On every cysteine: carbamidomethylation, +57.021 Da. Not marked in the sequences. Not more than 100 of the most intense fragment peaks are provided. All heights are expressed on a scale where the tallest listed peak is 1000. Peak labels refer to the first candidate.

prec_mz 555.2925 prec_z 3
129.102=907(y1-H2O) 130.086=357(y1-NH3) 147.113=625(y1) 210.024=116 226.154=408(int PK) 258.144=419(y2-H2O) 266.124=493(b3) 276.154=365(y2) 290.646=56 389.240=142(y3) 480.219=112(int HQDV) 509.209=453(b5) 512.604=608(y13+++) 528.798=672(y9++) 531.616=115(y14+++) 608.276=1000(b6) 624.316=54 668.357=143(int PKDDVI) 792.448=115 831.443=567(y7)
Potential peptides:
* AGHQDVPKDDVIIEK (0.99)
PTMs: none
Elemental formula: C72H118N20O25
Theoretical neutral mass: 1662.8577 Da
Precursor error: -1.2 ppm
Bonds covered: 9 of 14
Species: Pseudomonas putida
Neutral mass: 1662.856 Da

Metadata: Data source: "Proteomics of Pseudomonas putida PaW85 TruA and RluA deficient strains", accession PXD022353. The sample under study is from Pseudomonas putida KT2440. Recorded for this sample: strain: PaW85 (KT2440 isogenic); material: whole cells; genotype: truA deletion; medium: M9 glucose + casamino acids; time: mid-log phase. Proteolytic enzyme: trypsin. Instrument for these spectra: LTQ Orbitrap XL.